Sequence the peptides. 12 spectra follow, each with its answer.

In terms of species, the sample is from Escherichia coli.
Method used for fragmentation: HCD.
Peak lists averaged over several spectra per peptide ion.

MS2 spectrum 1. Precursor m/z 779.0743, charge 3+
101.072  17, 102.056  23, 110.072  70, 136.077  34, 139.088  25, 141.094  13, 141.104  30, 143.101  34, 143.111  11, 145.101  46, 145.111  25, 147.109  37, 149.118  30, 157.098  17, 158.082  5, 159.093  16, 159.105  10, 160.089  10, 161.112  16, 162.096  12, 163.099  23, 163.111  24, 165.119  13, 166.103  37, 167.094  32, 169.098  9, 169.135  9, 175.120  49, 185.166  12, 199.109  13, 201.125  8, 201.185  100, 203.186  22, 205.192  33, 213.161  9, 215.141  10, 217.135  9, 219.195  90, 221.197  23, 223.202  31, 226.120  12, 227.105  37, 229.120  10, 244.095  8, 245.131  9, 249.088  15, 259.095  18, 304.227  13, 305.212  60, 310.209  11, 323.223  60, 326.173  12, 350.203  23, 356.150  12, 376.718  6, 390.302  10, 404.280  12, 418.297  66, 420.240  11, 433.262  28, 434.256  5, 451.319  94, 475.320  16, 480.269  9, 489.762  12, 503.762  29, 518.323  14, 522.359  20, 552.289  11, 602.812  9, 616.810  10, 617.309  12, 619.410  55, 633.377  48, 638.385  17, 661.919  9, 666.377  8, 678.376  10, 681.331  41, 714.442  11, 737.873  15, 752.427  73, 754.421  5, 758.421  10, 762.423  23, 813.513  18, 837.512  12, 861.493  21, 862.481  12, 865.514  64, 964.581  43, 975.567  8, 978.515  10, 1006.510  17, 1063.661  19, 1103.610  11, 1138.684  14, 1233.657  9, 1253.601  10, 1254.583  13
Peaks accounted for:
  175.120 y1 +R
  633.377 y5
  762.423 y6 +E
  861.493 y7 +V
  1103.610 y9 +EL
  434.256 b1 +[+304.2054]-E
  1006.510 b6
  503.762 b6²⁺
  552.289 b7²⁺ +P
  616.810 b8²⁺ +E
  681.331 b9²⁺ +E
  737.873 b10²⁺ +L
  978.515 a6
  102.056 imm. E
  305.212 cleaved tag
  617.309 b8²⁺ iso1
Peptide matches: {"[+304.2054]-ERESAEPEELVEPFLTR": "fairly high"}
Formula: C95[13C]7H163N26[15N]O35
Protein match: Exoribonuclease 2 (rnb, P30850)
Stretches of unproven order: R2-E6, P13-T16

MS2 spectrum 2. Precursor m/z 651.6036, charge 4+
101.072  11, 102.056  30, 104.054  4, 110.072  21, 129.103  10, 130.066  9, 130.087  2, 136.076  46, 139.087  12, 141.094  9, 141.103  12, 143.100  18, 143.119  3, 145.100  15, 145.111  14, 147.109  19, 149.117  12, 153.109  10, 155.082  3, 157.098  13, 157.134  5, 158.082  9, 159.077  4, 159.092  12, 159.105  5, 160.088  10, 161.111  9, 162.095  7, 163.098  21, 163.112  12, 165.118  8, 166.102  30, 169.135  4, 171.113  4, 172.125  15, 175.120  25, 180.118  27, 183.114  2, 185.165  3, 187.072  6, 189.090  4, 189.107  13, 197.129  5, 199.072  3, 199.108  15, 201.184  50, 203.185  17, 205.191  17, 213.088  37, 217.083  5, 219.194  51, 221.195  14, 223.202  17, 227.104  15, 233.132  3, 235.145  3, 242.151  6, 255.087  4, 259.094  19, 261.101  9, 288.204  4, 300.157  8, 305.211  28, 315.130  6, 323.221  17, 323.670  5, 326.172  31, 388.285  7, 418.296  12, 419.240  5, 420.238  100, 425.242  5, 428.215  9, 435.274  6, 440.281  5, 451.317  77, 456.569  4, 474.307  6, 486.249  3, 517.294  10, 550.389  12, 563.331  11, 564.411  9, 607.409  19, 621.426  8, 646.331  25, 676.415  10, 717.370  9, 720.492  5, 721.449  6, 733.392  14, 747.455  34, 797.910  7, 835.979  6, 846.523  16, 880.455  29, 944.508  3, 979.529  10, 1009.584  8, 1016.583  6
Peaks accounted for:
  175.120 y1 +R
  288.204 y2 +L
  435.274 y3 +F
  563.331 y4 +Q
  676.415 y5 +L
  747.455 y6 +A
  846.523 y7 +V
  1009.584 y8 +Y
  721.449 y9²⁺ +K[+304.2054]
  835.979 y11²⁺ +ND
  979.529 y14²⁺ +ASE
  420.238 b1 +[+304.2054]-D
  517.294 b2 +P
  646.331 b3 +E
  717.370 b4 +A
  797.910 b9²⁺
  101.072 imm. Q
  102.056 imm. E
  136.076 imm. Y
  305.211 cleaved tag
Peptide matches: {"[+304.2054]-DPEASENDK[+304.2054]YVALQFLR": "high"}
Formula: C102[13C]14H183N29[15N]2O36
Stretches of unproven order: S5-E6, N7-D8

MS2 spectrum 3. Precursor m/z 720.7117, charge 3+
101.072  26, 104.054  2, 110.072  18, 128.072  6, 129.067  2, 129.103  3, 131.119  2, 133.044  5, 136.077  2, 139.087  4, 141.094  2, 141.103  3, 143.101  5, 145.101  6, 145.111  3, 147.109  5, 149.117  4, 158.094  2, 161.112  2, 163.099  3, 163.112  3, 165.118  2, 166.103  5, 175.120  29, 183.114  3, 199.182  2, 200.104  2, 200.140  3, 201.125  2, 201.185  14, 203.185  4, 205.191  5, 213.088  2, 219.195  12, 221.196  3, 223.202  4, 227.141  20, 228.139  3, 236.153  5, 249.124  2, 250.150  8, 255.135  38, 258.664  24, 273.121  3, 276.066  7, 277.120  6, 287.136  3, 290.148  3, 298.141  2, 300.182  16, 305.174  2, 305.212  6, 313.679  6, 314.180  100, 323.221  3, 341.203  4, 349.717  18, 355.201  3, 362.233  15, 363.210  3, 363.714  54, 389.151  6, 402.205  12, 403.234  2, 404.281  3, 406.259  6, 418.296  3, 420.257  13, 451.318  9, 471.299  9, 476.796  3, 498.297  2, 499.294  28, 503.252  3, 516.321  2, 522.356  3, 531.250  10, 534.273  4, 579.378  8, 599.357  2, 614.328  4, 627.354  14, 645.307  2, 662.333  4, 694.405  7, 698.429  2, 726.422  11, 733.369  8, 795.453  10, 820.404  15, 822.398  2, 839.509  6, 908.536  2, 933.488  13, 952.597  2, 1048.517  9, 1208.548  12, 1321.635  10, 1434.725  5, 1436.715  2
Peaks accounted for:
  175.120 y1 +R
  290.148 y2 +D
  403.234 y3 +I
  534.273 y4 +M
  662.333 y5 +Q
  733.369 y6 +A
  820.404 y7 +S
  933.488 y8 +L
  1048.517 y9 +D
  1208.548 y10 +C[+57.0215]
  1321.635 y11 +L
  1434.725 y12 +I
  362.233 b1 +[+304.2054]-G
  499.294 b2 +H
  250.150 b2²⁺
  627.354 b3 +Q
  314.180 b3²⁺
  726.422 b4 +V
  363.714 b4²⁺
  839.509 b5 +I
  420.257 b5²⁺
  952.597 b6 +L
  476.796 b6²⁺
  614.328 b8²⁺ +C[+57.0215]D
  158.094 y1-NH3
  273.121 y2-NH3
  645.307 y5-NH3
  305.174 b3-H2O²⁺
  355.201 b4-NH3²⁺
  471.299 a2
  599.357 a3
  698.429 a4
  183.114 LS-H2O internal
  200.104 AQ internal
  200.140 QV-CO internal
  201.125 LS internal
  228.139 QV internal
  276.066 C[+57.0215]D internal
  287.136 SAQ internal
  389.151 LC[+57.0215]D internal
  101.072 imm. Q
  104.054 imm. M
  110.072 imm. H
  133.044 imm. C(cam)
  305.212 cleaved tag
Peptide matches: {"[+304.2054]-GHQVILC[+57.0215]DLSAQMIDR": "high"}
Formula: C84[13C]7H154N27[15N]O28S2
Protein match: tRNA 5-carboxymethoxyuridine methyltransferase (cmoM, P36566)
Stretches of unproven order: none

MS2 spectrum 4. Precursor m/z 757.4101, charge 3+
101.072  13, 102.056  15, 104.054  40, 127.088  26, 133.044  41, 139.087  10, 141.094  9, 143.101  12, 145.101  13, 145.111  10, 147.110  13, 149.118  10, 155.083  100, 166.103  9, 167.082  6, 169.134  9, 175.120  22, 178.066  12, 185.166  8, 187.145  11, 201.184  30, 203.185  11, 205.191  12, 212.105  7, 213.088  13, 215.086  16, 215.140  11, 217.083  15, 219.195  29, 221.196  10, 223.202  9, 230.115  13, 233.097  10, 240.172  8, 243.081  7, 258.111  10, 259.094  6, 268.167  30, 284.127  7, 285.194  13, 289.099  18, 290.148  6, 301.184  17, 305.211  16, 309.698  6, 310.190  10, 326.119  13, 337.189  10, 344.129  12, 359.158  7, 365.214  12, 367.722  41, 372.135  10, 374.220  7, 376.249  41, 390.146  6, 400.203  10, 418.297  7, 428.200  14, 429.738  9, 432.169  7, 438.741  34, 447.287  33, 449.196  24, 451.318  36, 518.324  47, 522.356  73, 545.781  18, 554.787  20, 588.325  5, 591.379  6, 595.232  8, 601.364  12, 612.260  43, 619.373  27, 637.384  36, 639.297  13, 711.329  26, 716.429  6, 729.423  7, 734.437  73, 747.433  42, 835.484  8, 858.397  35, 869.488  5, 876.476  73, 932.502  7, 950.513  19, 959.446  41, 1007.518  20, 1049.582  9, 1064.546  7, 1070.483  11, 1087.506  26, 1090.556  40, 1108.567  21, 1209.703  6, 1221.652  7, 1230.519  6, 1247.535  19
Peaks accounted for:
  451.318 y1 +K[+304.2054]
  522.356 y2 +A
  637.384 y3 +N[+0.9840]
  734.437 y4 +P
  367.722 y4²⁺
  835.484 y5 +T
  950.513 y6 +D
  1049.582 y7 +V
  376.249 b1 +[+304.2054]-A
  447.287 b2 +A
  518.324 b3 +A
  619.373 b4 +T
  747.433 b5 +Q
  876.476 b6 +E
  1007.518 b7 +M
  1108.567 b8 +T
  1221.652 b9 +L
  716.429 y4-H2O
  932.502 y6-H2O
  601.364 b4-H2O
  729.423 b5-H2O
  1090.556 b8-H2O
  591.379 a4
  284.127 PN[+0.9840]A internal
  359.158 TQE internal
  101.072 imm. Q
  102.056 imm. E
  104.054 imm. M
  305.211 cleaved tag
Peptide matches: {"[+304.2054]-AAATQEMTLVDTPN[+0.9840]AK[+304.2054]": "high"}
Formula: C83[13C]14H164N24[15N]2O33S
Protein match: Proline--tRNA ligase (proS, P16659)
Stretches of unproven order: none

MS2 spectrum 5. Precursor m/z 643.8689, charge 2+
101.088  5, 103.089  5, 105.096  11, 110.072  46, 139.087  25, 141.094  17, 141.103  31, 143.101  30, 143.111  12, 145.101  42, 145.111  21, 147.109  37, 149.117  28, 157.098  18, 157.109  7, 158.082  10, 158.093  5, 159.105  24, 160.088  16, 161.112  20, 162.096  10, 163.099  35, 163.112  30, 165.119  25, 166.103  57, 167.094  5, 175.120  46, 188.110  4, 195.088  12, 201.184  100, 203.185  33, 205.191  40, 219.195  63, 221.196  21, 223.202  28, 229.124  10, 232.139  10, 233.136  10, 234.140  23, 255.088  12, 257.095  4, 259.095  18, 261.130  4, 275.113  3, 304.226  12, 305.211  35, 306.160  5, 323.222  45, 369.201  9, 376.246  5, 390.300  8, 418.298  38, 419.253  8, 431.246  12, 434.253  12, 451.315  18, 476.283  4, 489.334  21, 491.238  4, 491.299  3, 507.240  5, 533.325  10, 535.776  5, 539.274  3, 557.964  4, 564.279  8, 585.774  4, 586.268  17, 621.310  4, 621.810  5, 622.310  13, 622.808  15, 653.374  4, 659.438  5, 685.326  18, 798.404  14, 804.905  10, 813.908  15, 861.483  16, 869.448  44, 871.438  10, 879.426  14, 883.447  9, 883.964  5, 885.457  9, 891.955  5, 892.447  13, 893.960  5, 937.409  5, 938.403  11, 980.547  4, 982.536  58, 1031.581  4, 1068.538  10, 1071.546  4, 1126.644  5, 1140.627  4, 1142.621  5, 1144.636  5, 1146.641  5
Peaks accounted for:
  175.120 y1 +R
  306.160 y2 +M
  491.238 y4 +GQ
  685.326 y6 +GH
  798.404 y7 +I
  869.448 y8 +A
  418.298 b1 +[+304.2054]-I
  489.334 b2 +A
  659.438 b4 +IG
  491.299 b7²⁺ +HGQ
  157.109 y1-H2O
  158.093 y1-NH3
  390.300 a1
  110.072 imm. H
  305.211 cleaved tag
Peptide matches: {"[+304.2054]-IAIGHGQMR": "high"}
Formula: C48[13C]7H95N18[15N]O14S
Protein match: Transcription-repair-coupling factor (mfd, P30958)
Stretches of unproven order: G6-Q7

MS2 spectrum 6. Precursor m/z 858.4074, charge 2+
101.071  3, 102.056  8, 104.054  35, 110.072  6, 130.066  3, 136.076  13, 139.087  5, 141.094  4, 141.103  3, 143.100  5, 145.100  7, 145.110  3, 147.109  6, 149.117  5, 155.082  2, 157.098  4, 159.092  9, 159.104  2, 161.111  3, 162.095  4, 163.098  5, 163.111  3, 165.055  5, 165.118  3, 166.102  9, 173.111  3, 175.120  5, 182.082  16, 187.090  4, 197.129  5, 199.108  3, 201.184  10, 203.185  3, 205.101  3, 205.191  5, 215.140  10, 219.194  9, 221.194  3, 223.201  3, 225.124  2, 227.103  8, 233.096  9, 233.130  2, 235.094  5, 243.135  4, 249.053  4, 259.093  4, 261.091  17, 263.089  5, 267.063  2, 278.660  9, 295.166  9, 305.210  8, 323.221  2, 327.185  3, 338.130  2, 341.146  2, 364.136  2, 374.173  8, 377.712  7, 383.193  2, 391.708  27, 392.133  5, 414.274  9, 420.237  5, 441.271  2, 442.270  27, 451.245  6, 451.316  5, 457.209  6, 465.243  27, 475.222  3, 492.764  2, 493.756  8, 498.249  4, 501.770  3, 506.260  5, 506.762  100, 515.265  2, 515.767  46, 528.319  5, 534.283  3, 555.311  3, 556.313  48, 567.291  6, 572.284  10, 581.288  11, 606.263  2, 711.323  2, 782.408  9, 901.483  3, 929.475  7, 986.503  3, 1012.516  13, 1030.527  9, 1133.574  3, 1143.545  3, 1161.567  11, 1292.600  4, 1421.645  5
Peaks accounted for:
  182.082 y1 +Y
  295.166 y2 +L
  442.270 b1 +[+304.2054]-H
  556.313 b2 +N
  782.408 b4 +PE
  929.475 b5 +F
  465.243 b5²⁺
  1030.527 b6 +T
  515.767 b6²⁺
  1161.567 b7 +M
  581.288 b7²⁺
  1292.600 b8 +M
  1421.645 b9 +E
  711.323 b9²⁺
  1012.516 b6-H2O
  506.762 b6-H2O²⁺
  1143.545 b7-H2O
  572.284 b7-H2O²⁺
  414.274 a1
  528.319 a2
  901.483 a5
  1133.574 a7
  199.108 PE-CO internal
  205.101 TM-CO internal
  215.140 EL-CO internal
  225.124 EL-H2O internal
  227.103 PE internal
  233.096 TM internal
  235.094 MM-CO internal
  243.135 EL internal
  261.091 ME internal
  263.089 MM internal
  341.146 NPE internal
  364.136 TMM internal
  374.173 PEF internal
  392.133 MME internal
  475.222 PEFT internal
  606.263 PEFTM internal
  102.056 imm. E
  104.054 imm. M
  110.072 imm. H
  136.076 imm. Y
  305.210 cleaved tag
Peptide matches: {"[+304.2054]-HNPEFTMMELY": "high"}
Formula: C70[13C]7H114N17[15N]O22S2
Stretches of unproven order: P3-E4

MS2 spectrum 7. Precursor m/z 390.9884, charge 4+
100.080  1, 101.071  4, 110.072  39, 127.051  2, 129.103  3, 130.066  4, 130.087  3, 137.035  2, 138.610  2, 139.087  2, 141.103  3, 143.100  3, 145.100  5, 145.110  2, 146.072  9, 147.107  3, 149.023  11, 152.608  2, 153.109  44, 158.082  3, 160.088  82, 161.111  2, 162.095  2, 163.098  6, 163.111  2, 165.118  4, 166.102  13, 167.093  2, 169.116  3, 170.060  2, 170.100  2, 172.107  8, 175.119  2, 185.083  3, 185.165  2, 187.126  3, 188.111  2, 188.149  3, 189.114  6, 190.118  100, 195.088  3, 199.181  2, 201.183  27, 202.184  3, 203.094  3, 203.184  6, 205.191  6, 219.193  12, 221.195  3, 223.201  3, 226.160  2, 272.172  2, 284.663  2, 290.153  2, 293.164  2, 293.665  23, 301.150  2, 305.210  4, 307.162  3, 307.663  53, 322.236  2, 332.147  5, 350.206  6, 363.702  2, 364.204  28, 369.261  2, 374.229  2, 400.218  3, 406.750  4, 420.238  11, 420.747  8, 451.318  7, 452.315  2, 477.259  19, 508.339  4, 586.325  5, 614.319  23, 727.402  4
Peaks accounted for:
  451.318 y1 +K[+304.2054]
  226.160 y1²⁺
  508.339 y2 +G
  420.238 b1 +[+304.2054]-D
  477.259 b2 +G
  614.319 b3 +H
  307.663 b3²⁺
  727.402 b4 +L
  364.204 b4²⁺
  420.747 b5²⁺ +I
  586.325 a3
  110.072 imm. H
  305.210 cleaved tag
  452.315 y1 iso1
Peptide matches: {"[+304.2054]-DGHLIVNGK[+304.2054]": "high"}
Formula: C55[13C]14H117N19[15N]2O19
Protein match: Glyceraldehyde-3-phosphate dehydrogenase A (gapA, P0A9B2)
Stretches of unproven order: V6-N7

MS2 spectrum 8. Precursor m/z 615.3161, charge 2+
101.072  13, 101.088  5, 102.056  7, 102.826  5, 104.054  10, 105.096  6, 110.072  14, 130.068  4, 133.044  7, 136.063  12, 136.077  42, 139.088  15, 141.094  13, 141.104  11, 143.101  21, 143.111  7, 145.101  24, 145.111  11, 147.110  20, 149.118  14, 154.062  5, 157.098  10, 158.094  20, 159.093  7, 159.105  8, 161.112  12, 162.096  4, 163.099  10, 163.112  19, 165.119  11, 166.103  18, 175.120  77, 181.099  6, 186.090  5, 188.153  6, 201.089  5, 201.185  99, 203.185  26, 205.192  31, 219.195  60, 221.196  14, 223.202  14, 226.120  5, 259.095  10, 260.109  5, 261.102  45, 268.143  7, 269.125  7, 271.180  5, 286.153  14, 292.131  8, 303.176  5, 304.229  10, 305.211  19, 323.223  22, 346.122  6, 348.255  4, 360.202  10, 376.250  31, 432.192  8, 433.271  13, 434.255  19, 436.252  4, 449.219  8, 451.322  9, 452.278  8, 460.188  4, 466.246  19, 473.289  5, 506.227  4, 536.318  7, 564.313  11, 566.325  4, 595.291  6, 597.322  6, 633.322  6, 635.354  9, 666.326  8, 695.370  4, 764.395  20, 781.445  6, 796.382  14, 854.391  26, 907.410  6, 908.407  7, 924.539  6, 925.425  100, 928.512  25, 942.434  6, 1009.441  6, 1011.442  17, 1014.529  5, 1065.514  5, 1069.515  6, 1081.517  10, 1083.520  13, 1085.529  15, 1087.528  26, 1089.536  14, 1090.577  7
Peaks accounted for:
  175.120 y1 +R
  303.176 y2 +Q
  466.246 y3 +Y
  595.291 y4 +E
  666.326 y5 +A
  854.391 y7 +GM
  376.250 b1 +[+304.2054]-A
  433.271 b2 +G
  564.313 b3 +M
  635.354 b4 +A
  764.395 b5 +E
  158.094 y1-NH3
  286.153 y2-NH3
  449.219 y3-NH3
  348.255 a1
  536.318 a3
  260.109 GMA internal
  101.072 imm. Q
  102.056 imm. E
  104.054 imm. M
  136.077 imm. Y
  305.211 cleaved tag
Peptide matches: {"[+304.2054]-AGMAEYQR": "high"}
Formula: C45[13C]7H84N15[15N]O16S
Protein match: Protein YebF (yebF, P33219)
Stretches of unproven order: none

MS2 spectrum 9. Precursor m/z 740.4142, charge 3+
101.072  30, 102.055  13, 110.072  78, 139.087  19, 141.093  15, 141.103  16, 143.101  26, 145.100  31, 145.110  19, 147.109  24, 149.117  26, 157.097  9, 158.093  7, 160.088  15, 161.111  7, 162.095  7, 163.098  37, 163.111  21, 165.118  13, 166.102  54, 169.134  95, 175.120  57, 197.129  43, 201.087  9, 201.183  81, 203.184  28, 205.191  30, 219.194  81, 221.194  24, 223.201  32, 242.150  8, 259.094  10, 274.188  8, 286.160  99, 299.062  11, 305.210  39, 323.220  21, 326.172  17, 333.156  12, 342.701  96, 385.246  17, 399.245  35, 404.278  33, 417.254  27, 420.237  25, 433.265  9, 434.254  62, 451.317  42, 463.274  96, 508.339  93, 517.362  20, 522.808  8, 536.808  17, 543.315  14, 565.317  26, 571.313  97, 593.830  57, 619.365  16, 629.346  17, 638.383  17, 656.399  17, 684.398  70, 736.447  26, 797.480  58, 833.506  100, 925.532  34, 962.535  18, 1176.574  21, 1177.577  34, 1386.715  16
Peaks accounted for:
  451.317 y1 +K[+304.2054]
  508.339 y2 +G
  736.447 y4 +VE
  833.506 y5 +P
  417.254 y5²⁺
  962.535 y6 +E
  434.254 b1 +[+304.2054]-E
  571.313 b2 +H
  286.160 b2²⁺
  684.398 b3 +L
  342.701 b3²⁺
  797.480 b4 +I
  399.245 b4²⁺
  925.532 b5 +Q
  463.274 b5²⁺
  536.808 b6²⁺ +F
  565.317 b7²⁺ +G
  593.830 b8²⁺ +G
  629.346 b9²⁺ +A
  1386.715 b10 +E
  619.365 y3-H2O
  543.315 a2
  656.399 a3
  169.134 PV-CO internal
  197.129 PV internal
  201.087 AE internal
  242.150 IQ internal
  326.172 EPV internal
  333.156 QFG internal
  101.072 imm. Q
  102.055 imm. E
  110.072 imm. H
  305.210 cleaved tag
Peptide matches: {"[+304.2054]-EHLIQFGGAEPVEGK[+304.2054]": "high"}
Formula: C86[13C]14H159N25[15N]2O29
Protein match: Glucokinase (glk, P0A6V8)
Stretches of unproven order: V12-E13

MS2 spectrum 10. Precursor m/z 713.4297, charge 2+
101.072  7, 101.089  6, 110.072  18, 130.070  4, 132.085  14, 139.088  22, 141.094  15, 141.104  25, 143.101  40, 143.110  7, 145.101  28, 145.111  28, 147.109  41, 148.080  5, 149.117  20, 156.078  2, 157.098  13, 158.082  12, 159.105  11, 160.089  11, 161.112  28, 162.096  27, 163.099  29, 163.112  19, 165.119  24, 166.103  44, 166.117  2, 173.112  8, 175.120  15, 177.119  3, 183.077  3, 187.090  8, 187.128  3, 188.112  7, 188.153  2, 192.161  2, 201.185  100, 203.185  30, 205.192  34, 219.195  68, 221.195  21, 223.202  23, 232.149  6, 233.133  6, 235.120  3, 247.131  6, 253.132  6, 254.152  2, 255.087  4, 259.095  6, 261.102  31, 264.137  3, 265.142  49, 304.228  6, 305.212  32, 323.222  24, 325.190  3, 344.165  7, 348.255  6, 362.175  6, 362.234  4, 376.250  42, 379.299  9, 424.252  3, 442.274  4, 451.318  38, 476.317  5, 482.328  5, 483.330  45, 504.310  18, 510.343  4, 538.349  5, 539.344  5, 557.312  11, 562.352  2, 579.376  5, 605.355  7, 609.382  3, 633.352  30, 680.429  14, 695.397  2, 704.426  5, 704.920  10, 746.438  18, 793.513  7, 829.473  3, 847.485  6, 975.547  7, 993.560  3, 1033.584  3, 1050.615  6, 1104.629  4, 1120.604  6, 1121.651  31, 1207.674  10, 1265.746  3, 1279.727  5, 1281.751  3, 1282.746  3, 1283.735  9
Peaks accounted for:
  451.318 y1 +K[+304.2054]
  579.376 y2 +Q
  680.429 y3 +T
  793.513 y4 +I
  1050.615 y6 +QE
  376.250 b1 +[+304.2054]-A
  504.310 b2 +Q
  633.352 b3 +E
  746.438 b4 +I
  847.485 b5 +T
  975.547 b6 +Q
  562.352 y2-NH3
  1033.584 y6-NH3
  829.473 b5-H2O
  348.255 a1
  476.317 a2
  605.355 a3
  704.426 prec-H2O²⁺
  704.920 prec-NH3²⁺
  101.072 imm. Q
  305.212 cleaved tag
Peptide matches: {"[+304.2054]-AQEITQK[+304.2054]": "high"}
Formula: C48[13C]14H108N16[15N]2O19
Protein match: Ribosomal RNA large subunit methyltransferase K/L (rlmL, P75864)
Stretches of unproven order: none

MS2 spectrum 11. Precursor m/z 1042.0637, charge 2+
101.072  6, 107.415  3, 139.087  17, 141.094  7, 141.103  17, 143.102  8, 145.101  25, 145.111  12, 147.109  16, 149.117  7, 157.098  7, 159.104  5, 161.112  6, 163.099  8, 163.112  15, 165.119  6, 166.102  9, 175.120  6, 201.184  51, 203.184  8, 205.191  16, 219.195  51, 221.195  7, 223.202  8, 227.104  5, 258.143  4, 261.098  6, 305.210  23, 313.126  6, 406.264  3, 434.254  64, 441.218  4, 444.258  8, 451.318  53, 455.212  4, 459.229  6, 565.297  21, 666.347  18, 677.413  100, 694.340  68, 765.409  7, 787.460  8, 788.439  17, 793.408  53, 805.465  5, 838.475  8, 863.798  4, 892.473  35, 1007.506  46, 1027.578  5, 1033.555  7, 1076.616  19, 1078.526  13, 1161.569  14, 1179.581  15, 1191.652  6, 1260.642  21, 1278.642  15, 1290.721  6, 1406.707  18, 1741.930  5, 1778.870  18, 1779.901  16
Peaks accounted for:
  451.318 y1 +K[+304.2054]
  677.413 y3 +PE
  805.465 y4 +Q
  1076.616 y7 +ATV
  1191.652 y8 +D
  1290.721 y9 +V
  434.254 b1 +[+304.2054]-E
  565.297 b2 +M
  694.340 b3 +E
  793.408 b4 +V
  892.473 b5 +V
  1007.506 b6 +D
  1078.526 b7 +A
  1179.581 b8 +T
  1278.642 b9 +V
  1406.707 b10 +Q
  787.460 y4-H2O
  788.439 y4-NH3
  1161.569 b8-H2O
  1260.642 b9-H2O
  406.264 a1
  666.347 a3
  765.409 a4
  1033.555 prec-NH3²⁺
  227.104 PE internal
  459.229 MEVV internal
  101.072 imm. Q
  305.210 cleaved tag
Peptide matches: {"[+304.2054]-EMEVVDATVQPEK[+304.2054]": "high"}
Formula: C76[13C]14H151N21[15N]2O30S
Protein match: Uncharacterized lipoprotein YceB (yceB, P0AB26)
Stretches of unproven order: P11-E12

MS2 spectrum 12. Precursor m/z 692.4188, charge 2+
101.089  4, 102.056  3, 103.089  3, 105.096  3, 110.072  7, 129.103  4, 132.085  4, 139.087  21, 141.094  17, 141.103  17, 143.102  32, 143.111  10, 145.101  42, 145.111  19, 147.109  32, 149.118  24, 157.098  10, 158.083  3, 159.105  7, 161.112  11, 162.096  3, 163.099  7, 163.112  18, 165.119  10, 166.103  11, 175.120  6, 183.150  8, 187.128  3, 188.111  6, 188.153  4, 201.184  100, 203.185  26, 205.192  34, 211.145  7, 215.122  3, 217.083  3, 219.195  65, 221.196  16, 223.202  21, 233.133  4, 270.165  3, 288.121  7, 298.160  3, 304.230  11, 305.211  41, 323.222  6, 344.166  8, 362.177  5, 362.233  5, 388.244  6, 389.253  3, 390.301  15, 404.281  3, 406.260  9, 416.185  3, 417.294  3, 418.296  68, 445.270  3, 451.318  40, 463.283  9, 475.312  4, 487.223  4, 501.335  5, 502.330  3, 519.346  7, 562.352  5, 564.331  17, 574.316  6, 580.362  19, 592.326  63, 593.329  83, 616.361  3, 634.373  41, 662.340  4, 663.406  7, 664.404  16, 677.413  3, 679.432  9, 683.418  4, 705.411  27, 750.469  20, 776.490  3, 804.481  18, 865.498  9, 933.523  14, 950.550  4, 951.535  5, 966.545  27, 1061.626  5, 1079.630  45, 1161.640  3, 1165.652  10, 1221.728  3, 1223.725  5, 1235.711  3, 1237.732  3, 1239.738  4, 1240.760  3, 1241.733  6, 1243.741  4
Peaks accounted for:
  451.318 y1 +K[+304.2054]
  580.362 y2 +E
  679.432 y3 +V
  750.469 y4 +A
  865.498 y5 +D
  966.545 y6 +T
  418.296 b1 +[+304.2054]-I
  519.346 b2 +T
  634.373 b3 +D
  705.411 b4 +A
  804.481 b5 +V
  933.523 b6 +E
  562.352 y2-H2O
  501.335 b2-H2O
  616.361 b3-H2O
  390.301 a1
  677.413 a4
  776.490 a5
  683.418 prec-H2O²⁺
  288.121 TDA internal
  102.056 imm. E
  305.211 cleaved tag
  502.330 b2-H2O iso1
Peptide matches: {"[+304.2054]-ITDAVEK[+304.2054]": "high"}
Formula: C47[13C]14H106N14[15N]2O19
Protein match: GTPase Der (der, P0A6P5)
Stretches of unproven order: none